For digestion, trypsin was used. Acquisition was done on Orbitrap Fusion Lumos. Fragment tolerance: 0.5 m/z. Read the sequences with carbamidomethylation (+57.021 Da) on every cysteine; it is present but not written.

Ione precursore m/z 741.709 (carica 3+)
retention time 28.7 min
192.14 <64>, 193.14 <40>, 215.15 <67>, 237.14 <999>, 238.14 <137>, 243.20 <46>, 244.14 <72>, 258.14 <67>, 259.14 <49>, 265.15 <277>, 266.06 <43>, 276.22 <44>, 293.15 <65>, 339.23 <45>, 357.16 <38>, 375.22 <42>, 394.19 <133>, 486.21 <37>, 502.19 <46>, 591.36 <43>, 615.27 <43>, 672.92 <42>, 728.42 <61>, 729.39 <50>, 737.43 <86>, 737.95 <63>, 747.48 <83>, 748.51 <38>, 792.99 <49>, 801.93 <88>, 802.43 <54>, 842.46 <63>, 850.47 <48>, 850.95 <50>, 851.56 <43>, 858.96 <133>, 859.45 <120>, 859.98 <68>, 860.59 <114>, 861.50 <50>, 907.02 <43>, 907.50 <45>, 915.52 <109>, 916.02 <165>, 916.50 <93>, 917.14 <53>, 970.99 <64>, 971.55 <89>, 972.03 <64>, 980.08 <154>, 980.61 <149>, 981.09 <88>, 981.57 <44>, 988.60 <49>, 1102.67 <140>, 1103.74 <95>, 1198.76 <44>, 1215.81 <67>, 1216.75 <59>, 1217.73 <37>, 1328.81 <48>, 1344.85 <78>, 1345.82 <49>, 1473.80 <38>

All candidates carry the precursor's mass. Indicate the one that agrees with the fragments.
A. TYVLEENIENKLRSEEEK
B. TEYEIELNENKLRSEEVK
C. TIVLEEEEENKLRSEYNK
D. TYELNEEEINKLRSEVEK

D
In terms of matched b and y ions, the counts are 4 for A, 11 for B, 2 for C and 18 for D.

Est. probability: 99%
Assignments: [(237.14, "a2"), (258.14, "y2-H2O"), (265.15, "b2"), (276.22, "y2"), (375.22, "y3"), (394.19, "b3"), (591.36, "y5"), (672.92, "y11++"), (728.42, "y12-H2O++"), (737.43, "y12++"), (747.48, "y6"), (748.51, "y6 isotope"), (792.99, "y13-H2O++"), (801.93, "y13++"), (842.46, "y7-H2O"), (858.96, "y14++"), (915.52, "y15++"), (980.08, "y16++"), (988.60, "y8"), (1102.67, "y9"), (1103.74, "y9 isotope"), (1198.76, "y10-NH3"), (1215.81, "y10"), (1216.75, "y10 isotope"), (1344.85, "y11"), (1345.82, "y11 isotope"), (1473.80, "y12")]